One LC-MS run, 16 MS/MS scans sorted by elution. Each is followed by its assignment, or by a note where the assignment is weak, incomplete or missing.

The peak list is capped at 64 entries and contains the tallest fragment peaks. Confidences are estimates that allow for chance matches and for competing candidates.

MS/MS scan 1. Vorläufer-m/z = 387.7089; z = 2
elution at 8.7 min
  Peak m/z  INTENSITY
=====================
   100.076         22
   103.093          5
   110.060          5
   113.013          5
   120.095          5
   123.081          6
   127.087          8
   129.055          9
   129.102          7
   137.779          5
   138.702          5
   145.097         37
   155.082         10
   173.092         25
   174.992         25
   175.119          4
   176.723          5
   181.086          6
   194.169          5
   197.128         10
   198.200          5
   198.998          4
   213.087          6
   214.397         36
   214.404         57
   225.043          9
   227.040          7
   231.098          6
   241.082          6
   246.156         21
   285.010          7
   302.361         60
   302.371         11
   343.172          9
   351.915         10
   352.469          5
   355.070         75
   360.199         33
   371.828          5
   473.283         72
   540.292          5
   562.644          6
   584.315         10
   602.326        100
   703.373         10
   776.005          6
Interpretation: ATEINAR
Confidence: 0.99
Ion assignments: y1 (175.119), y2 (246.156), y3 (360.199), y4 (473.283), y5 (602.326), y6 (703.373), b2 (173.092), y3-NH3 (343.172), y5-H2O (584.315), b2-H2O (155.082), a2 (145.097), int TE-H2O (213.087), int TE (231.098)

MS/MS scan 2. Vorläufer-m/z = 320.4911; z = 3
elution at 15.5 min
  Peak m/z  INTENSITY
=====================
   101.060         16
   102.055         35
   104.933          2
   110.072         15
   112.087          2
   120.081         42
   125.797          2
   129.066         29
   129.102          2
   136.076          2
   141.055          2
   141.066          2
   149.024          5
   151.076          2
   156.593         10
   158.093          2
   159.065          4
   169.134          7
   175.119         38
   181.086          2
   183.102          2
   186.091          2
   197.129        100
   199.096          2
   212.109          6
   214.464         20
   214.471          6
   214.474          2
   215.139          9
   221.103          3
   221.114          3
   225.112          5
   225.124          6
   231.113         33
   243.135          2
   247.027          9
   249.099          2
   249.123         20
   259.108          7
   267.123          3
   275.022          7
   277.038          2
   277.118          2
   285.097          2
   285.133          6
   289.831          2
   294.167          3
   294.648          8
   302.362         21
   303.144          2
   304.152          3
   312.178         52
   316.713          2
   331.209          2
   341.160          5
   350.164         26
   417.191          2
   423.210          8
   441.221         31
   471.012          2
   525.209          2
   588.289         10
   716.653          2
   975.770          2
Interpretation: EIEFEHR
Confidence: 0.99
Ion assignments: y1 (175.119), y2 (312.178), y2^2 (156.593), y3 (441.221), y3^2 (221.114), y4 (588.289), y4^2 (294.648), b2 (243.135), y1-NH3 (158.093), y2-H2O (294.167), y3-H2O (423.210), y3-H2O^2 (212.109), y5-H2O^2 (350.164), b2-H2O (225.124), a1 (102.055), a2 (215.139), int EF-CO (249.123), int EF-H2O (259.108), int EF (277.118), imm(H) (110.072), imm(R-NH3) (112.087), imm(F) (120.081)

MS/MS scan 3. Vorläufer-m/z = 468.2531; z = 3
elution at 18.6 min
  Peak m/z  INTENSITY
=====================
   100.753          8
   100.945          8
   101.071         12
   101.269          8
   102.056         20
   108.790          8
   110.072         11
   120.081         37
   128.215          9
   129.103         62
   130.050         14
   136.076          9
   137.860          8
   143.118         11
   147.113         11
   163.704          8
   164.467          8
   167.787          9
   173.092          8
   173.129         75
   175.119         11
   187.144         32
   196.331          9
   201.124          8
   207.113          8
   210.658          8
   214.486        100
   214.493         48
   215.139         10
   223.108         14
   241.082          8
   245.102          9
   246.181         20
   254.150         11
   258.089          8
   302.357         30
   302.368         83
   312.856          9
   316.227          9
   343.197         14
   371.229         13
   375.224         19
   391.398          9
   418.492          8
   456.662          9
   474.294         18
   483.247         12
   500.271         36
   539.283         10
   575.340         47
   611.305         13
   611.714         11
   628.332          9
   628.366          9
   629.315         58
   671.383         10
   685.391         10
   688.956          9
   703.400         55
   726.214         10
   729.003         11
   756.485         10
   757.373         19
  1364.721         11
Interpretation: KELEEAGATVEVK
Confidence: 0.99
Source protein: Large ribosomal subunit protein bL12 (rplL, Q5ZYQ1); Protein positions: 114-126
Ion assignments: y1 (147.113), y2 (246.181), y3 (375.224), y4 (474.294), y5 (575.340), y7 (703.400), b3 (371.229), b4 (500.271), b5 (629.315), b7 (757.373), y1-H2O (129.103), y6-H2O (628.366), y7-H2O (685.391), y7-H2O^2 (343.197), b4-NH3 (483.247), b5-H2O (611.305), imm(E) (102.056)

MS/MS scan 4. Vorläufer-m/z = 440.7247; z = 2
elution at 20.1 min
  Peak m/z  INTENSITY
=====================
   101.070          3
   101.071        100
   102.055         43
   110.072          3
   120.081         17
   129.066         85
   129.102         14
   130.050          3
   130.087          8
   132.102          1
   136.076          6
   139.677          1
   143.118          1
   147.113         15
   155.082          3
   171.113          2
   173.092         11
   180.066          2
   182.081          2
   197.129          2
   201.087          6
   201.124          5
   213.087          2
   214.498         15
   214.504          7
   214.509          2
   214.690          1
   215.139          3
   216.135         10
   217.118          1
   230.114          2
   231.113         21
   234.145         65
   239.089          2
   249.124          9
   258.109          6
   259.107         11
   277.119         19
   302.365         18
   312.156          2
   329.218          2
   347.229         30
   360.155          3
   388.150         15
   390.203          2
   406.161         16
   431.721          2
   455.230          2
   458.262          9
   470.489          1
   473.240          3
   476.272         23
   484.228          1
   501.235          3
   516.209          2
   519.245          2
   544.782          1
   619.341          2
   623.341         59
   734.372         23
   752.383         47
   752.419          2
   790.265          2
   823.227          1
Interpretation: GAEFEISK
Confidence: 0.99
Ion assignments: y1 (147.113), y2 (234.145), y3 (347.229), y4 (476.272), y5 (623.341), y6 (752.383), b2 (129.066), b3 (258.109), y1-H2O (129.102), y1-NH3 (130.087), y2-H2O (216.135), y2-NH3 (217.118), y3-H2O (329.218), y4-H2O (458.262), y6-H2O (734.372), b5-H2O (516.209), a2 (101.071), a3 (230.114), precursor-H2O^2 (431.721), int AE-CO (173.092), int AE (201.087), int IS (201.124), int EF-CO (249.124), int EF-H2O (259.107), int EF (277.119), int EFE-H2O (388.150), int FEI (390.203), int EFE (406.161), int EFEI (519.245), imm(E) (102.055), imm(F) (120.081)

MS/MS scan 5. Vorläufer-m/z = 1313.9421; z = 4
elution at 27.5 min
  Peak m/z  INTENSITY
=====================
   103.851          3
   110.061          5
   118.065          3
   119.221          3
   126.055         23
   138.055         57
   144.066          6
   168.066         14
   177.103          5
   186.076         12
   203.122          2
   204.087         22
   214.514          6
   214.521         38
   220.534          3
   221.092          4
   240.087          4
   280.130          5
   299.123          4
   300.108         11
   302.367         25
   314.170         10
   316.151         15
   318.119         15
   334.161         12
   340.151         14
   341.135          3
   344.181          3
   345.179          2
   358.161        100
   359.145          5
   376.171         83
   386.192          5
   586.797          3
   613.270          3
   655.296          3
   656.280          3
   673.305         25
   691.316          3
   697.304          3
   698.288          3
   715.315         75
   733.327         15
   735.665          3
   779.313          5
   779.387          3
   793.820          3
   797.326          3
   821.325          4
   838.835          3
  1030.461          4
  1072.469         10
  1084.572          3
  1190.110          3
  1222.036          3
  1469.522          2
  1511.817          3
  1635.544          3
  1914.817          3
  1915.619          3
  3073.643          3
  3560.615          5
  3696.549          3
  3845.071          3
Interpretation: unknown

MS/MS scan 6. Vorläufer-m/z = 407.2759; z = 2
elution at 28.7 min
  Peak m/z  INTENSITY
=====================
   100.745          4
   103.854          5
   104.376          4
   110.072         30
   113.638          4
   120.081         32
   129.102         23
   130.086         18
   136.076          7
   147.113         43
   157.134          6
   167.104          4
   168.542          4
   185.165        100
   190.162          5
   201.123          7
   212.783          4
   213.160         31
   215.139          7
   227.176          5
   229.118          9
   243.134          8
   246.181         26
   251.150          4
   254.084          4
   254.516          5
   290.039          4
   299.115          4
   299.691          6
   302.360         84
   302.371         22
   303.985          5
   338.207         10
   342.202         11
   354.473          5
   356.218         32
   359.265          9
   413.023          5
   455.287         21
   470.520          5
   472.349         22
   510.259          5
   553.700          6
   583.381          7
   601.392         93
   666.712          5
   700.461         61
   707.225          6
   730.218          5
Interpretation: IVEILVK
Confidence: 0.99
Ion assignments: y1 (147.113), y2 (246.181), y3 (359.265), y4 (472.349), y5 (601.392), y6 (700.461), b2 (213.160), b3 (342.202), b4 (455.287), y1-H2O (129.102), y1-NH3 (130.086), y5-H2O (583.381), a2 (185.165), int VE-CO (201.123), int EI-CO (215.139), int IL (227.176), int VE (229.118), int EI (243.134), int EIL-H2O (338.207), int EIL (356.218)

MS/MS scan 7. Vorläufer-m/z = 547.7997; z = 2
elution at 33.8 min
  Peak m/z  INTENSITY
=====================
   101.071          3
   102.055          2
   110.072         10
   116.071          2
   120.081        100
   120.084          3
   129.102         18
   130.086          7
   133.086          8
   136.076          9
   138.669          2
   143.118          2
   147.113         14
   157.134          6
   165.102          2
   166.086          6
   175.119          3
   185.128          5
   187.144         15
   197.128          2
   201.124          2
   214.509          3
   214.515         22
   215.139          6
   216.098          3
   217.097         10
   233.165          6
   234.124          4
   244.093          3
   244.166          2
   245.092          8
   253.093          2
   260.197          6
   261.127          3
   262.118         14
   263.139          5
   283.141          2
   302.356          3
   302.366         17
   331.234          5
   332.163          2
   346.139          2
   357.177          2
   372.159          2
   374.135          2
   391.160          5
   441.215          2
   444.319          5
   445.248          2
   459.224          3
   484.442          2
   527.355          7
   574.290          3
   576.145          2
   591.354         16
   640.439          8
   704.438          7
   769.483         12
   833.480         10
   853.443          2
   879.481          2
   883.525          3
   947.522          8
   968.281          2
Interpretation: FNEIM[Oxidation]LAIK
Confidence: 0.99
Ion assignments: y1 (147.113), y2 (260.197), y3 (331.234), y4 (444.319), y5 (591.354), y6 (704.438), y7 (833.480), y8 (947.522), b2 (262.118), b3 (391.160), y1-H2O (129.102), y1-NH3 (130.086), y5-CH4SO (527.355), y6-CH4SO (640.439), y7-CH4SO (769.483), y8-CH4SO (883.525), b2-NH3 (245.092), b3-NH3 (374.135), a2 (234.124), int LA-CO (157.134), int LA (185.128), int NE-CO (216.098), int NE (244.093), int IM[Oxidation] (261.127), int M[Oxidation]LA (332.163), int NEI (357.177), int IM[Oxidation]LA (445.248), imm(E) (102.055), imm(F) (120.081)

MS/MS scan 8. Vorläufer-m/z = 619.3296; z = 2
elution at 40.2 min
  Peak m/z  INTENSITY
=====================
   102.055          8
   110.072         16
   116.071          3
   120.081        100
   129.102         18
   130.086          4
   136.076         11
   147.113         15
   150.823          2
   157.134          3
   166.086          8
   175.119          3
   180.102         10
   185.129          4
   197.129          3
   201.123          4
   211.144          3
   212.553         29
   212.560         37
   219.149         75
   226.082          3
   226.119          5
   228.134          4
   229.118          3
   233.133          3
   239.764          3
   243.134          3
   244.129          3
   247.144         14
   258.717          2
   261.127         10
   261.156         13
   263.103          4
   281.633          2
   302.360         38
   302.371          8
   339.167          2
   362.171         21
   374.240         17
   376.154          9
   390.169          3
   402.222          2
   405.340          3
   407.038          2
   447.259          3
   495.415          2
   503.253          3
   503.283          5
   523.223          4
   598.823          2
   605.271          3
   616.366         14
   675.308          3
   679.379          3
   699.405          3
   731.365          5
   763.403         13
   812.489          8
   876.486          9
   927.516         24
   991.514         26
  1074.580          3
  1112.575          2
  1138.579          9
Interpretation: VFDLM[Oxidation]LELNK
Confidence: 0.99
Source protein: Lipoprotein-releasing system ATP-binding protein LolD (lolD, Q5ZT78); Protein positions: 184-193
Ion assignments: y1 (147.113), y2 (261.156), y3 (374.240), y4 (503.283), y5 (616.366), y6 (763.403), y7 (876.486), y8 (991.514), y9 (1138.579), b2 (247.144), b3 (362.171), y1-H2O (129.102), y1-NH3 (130.086), y2-NH3 (244.129), y6-CH4SO (699.405), y7-CH4SO (812.489), y8-CH4SO (927.516), y9-CH4SO (1074.580), a2 (219.149), int DL-CO (201.123), int LN (228.134), int DL (229.118), int LM[Oxidation]-CO (233.133), int LE (243.134), int LM[Oxidation] (261.127), int FD (263.103), int DLM[Oxidation] (376.154), int M[Oxidation]LE (390.169), int LM[Oxidation]LE (503.253), int FDLM[Oxidation] (523.223), imm(E) (102.055), imm(F) (120.081)

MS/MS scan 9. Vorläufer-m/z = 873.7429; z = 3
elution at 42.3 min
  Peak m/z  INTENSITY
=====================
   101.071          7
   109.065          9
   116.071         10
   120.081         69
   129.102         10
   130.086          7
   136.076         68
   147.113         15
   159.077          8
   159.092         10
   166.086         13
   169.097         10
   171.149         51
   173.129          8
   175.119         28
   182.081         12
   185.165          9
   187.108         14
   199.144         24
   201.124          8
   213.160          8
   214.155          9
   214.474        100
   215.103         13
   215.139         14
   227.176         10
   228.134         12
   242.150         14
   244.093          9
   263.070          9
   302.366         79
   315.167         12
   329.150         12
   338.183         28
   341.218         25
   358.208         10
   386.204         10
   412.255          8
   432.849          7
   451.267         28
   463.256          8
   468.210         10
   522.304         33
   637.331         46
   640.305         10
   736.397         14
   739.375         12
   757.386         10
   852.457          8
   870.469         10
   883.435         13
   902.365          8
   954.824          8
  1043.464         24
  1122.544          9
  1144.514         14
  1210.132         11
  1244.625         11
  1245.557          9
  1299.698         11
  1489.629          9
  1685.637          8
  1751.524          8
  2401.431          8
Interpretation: AGSGLGSGAVIIM[Oxidation]DETTC[Carbamidomethyl]M[Oxidation]VDALYR
Confidence: 0.99
Source protein: NADH-quinone oxidoreductase subunit F (nuoF, A0AAN5PGK9); Protein positions: 314-338
Ion assignments: y1 (175.119), y2 (338.183), y3 (451.267), y4 (522.304), y5 (637.331), y6 (736.397), y7 (883.435), y8 (1043.464), y9 (1144.514), y10 (1245.557), y12 (1489.629), b5 (386.204), b10 (757.386), b11 (870.469), b9-H2O (640.305), b10-H2O (739.375), b11-H2O (852.457), a2 (101.071), a5 (358.208), int GLG (228.134), int GSGL (315.167), int GAVI (341.218), imm(Y) (136.076)

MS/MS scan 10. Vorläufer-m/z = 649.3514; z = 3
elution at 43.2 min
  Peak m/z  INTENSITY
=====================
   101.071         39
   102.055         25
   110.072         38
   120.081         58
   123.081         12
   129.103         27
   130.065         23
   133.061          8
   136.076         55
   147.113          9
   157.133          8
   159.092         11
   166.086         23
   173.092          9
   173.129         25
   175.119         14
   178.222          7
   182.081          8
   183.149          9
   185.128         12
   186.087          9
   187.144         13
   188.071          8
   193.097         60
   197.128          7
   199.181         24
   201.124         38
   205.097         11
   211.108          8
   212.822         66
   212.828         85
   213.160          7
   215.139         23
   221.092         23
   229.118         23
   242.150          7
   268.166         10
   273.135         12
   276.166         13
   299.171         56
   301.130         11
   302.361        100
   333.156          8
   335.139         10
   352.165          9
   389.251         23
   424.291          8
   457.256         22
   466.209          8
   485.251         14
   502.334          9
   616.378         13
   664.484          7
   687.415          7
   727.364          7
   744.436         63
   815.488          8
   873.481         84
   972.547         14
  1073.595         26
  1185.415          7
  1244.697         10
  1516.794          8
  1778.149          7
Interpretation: GYQGSPIGITVEGANILTR
Confidence: 0.99
Ion assignments: y1 (175.119), y2 (276.166), y3 (389.251), y4 (502.334), y5 (616.378), y6 (687.415), y7 (744.436), y8 (873.481), y9 (972.547), y10 (1073.595), b2 (221.092), a2 (193.097), int PIG (268.166), int ANI (299.171), imm(Q) (101.071), imm(E) (102.055), imm(Y) (136.076)

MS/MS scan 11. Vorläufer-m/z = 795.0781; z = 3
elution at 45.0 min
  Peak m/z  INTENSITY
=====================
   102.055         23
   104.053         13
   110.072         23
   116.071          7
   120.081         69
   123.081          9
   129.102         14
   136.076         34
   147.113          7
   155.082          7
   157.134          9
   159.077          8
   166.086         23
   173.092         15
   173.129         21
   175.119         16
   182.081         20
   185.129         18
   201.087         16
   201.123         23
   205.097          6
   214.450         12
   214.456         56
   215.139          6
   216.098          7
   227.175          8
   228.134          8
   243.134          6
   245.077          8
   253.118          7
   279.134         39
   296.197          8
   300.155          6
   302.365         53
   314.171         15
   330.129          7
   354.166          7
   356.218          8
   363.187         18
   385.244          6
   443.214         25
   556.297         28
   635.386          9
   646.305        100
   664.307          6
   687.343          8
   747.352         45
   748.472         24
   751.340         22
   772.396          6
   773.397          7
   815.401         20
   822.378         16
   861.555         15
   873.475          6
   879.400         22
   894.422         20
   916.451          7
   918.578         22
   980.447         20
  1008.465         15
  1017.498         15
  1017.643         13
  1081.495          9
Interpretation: ISLALHLLGVDENNFTPGESEK
Confidence: 0.99
Source protein: Ankyrin repeat-containing protein (legA12, Q5ZY89); Protein positions: 98-119
Ion assignments: y1 (147.113), y3 (363.187), y6 (646.305), y7 (747.352), y8 (894.422), y9 (1008.465), b2 (201.123), b4 (385.244), b6 (635.386), b7 (748.472), b8 (861.555), b9 (918.578), b10 (1017.643), y1-H2O (129.102), y3-H2O^2 (173.092), b3-H2O (296.197), a2 (173.129), imm(E) (102.055), imm(H) (110.072), imm(F) (120.081)

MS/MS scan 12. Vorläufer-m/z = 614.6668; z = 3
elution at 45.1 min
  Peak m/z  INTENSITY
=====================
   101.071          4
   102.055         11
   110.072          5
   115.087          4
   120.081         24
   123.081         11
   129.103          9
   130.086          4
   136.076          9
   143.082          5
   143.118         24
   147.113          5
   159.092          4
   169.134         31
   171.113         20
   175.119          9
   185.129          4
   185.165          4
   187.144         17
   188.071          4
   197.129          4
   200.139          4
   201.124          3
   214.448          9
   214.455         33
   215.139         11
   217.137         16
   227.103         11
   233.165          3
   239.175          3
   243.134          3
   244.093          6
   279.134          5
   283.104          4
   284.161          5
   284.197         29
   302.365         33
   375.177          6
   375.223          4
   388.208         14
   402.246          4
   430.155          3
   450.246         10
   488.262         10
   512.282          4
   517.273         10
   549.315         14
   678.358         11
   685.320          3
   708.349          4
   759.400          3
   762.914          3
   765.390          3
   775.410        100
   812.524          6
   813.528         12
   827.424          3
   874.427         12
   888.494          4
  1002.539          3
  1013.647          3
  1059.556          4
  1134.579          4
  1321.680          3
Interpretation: GLLVAAEEGNLPEVFQR
Confidence: 0.99
Ion assignments: y1 (175.119), y3 (450.246), y4 (549.315), y5 (678.358), y6 (775.410), y6^2 (388.208), y7 (888.494), y8 (1002.539), y9 (1059.556), b2 (171.113), b3 (284.197), a2 (143.118), int AA-CO (115.087), int AA (143.082), int PE (227.103), int EEGN (430.155), imm(Q) (101.071), imm(E) (102.055), imm(F) (120.081)

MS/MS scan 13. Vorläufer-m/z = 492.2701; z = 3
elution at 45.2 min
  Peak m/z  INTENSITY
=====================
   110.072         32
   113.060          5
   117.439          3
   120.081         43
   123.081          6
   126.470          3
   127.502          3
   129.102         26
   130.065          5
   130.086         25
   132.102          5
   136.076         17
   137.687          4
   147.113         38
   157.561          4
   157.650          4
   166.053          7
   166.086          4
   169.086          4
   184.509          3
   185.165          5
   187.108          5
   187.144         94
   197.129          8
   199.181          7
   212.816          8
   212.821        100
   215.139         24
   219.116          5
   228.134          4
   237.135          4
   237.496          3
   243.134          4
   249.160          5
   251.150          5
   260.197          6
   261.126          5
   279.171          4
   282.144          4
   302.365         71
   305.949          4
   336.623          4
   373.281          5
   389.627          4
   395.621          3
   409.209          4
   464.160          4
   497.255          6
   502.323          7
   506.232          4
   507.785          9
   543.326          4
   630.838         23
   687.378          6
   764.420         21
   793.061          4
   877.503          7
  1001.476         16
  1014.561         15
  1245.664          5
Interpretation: TLM[Oxidation]VHLFDELIK
Confidence: 0.99
Ion assignments: y1 (147.113), y2 (260.197), y3 (373.281), y3^2 (187.144), y4 (502.323), y6 (764.420), y7 (877.503), y8 (1014.561), y8^2 (507.785), y10^2 (630.838), y11^2 (687.378), b2 (215.139), y1-H2O (129.102), y1-NH3 (130.086), b2-H2O (197.129), int VH (237.135), int EL (243.134), int HL (251.150), int LM[Oxidation] (261.126), int LM[Oxidation]VH (497.255), imm(H) (110.072), imm(F) (120.081)

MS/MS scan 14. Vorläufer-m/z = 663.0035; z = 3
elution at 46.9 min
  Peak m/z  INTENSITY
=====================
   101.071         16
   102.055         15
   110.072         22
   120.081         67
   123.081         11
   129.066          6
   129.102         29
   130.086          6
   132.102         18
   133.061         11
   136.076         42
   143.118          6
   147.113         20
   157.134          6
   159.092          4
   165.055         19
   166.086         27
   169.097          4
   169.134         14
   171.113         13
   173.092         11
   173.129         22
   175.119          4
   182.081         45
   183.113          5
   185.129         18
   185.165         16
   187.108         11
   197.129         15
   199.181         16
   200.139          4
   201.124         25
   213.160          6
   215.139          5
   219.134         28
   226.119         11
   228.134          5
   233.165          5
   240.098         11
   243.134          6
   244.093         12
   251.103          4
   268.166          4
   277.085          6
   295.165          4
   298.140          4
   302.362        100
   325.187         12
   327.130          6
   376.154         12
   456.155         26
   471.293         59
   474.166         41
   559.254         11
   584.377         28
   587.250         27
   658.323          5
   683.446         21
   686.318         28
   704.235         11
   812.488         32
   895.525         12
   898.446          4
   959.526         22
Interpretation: [Gln->pyro-Glu]-QQSM[Oxidation]LVDQVM[Oxidation]EVLPGAVK
Confidence: 0.99
Source protein: Protein-export membrane protein SecF (secF, Q5ZU08); Protein positions: 98-115
Ion assignments: y1 (147.113), y5 (471.293), y6 (584.377), y7 (683.446), y8 (812.488), y9 (959.526), b2 (240.098), b3 (327.130), b4 (474.166), b5 (587.250), b6 (686.318), y1-H2O (129.102), y1-NH3 (130.086), y9-CH4SO (895.525), b4-H2O (456.155), a5 (559.254), a6 (658.323), int PGA (226.119), int GAV (228.134), int LPG (268.166), int PGAV (325.187), int VM[Oxidation]E (376.154), imm(Q) (101.071), imm(E) (102.055)

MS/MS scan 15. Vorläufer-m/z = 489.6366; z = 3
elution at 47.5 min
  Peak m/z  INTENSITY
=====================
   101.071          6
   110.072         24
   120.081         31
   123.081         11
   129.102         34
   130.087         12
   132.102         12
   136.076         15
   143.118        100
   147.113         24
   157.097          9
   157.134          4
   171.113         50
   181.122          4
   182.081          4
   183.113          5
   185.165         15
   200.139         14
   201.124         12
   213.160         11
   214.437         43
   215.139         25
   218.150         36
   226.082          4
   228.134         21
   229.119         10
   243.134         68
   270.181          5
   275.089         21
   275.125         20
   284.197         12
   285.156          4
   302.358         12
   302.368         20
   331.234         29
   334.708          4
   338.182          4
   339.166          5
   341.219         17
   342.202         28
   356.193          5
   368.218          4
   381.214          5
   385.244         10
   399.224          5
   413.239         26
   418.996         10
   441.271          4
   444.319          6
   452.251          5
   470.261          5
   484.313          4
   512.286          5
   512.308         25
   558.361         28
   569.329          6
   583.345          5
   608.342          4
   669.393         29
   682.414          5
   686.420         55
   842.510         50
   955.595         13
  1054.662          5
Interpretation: AVLEVLGVQNILAK
Confidence: 0.99
Source protein: Small ribosomal subunit protein uS5 (rpsE, Q5ZYM6); Protein positions: 114-127
Ion assignments: y1 (147.113), y2 (218.150), y3 (331.234), y4 (444.319), y5 (558.361), y6 (686.420), y8 (842.510), y9 (955.595), y10 (1054.662), b2 (171.113), b3 (284.197), b4 (413.239), b5 (512.308), b7 (682.414), y1-H2O (129.102), y1-NH3 (130.087), y2-H2O (200.139), y2-NH3 (201.124), y6-NH3 (669.393), y11-H2O^2 (583.345), a2 (143.118), a4 (385.244), a5 (484.313), int GV (157.097), int VL-CO (185.165), int VL (213.160), int LE-CO (215.139), int VQ (228.134), int EV (229.119), int LE (243.134), int VLG (270.181), int GVQ (285.156), int NIL (341.219), int VLE (342.202), int QNI (356.193), int EVLG (399.224), int VLEV (441.271), imm(Q) (101.071)

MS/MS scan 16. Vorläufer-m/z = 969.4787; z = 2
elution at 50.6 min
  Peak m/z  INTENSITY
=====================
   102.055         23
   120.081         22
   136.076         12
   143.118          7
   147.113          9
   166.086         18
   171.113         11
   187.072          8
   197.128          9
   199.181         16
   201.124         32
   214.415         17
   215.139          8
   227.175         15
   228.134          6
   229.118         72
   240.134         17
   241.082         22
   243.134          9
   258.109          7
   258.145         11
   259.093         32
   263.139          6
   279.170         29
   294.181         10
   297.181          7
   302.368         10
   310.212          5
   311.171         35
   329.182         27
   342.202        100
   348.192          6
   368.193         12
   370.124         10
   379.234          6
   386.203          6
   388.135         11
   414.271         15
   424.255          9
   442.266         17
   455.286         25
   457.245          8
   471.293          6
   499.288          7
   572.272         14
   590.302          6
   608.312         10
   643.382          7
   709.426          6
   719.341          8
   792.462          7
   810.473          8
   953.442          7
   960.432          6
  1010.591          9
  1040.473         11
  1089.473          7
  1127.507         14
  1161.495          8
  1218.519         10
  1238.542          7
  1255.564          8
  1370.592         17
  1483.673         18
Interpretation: DILILDQSSSFFDYFK
Confidence: 0.99
Source protein: Protein HflC (hflC, A0A2S6FBK2); Protein positions: 278-293
Ion assignments: y1 (147.113), y2 (294.181), y3 (457.245), y4 (572.272), y5 (719.341), y7 (953.442), y8 (1040.473), y9 (1127.507), y10 (1255.564), y11 (1370.592), y12 (1483.673), b2 (229.118), b3 (342.202), b4 (455.286), y10-NH3 (1238.542), a2 (201.124), int IL-CO (199.181), int IL (227.175), imm(F) (120.081), imm(Y) (136.076)

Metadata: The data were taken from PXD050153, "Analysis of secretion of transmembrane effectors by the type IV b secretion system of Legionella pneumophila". The sample was taken from Legionella pneumophila. Cleaved with trypsin. Instrument: Q Exactive, HCD.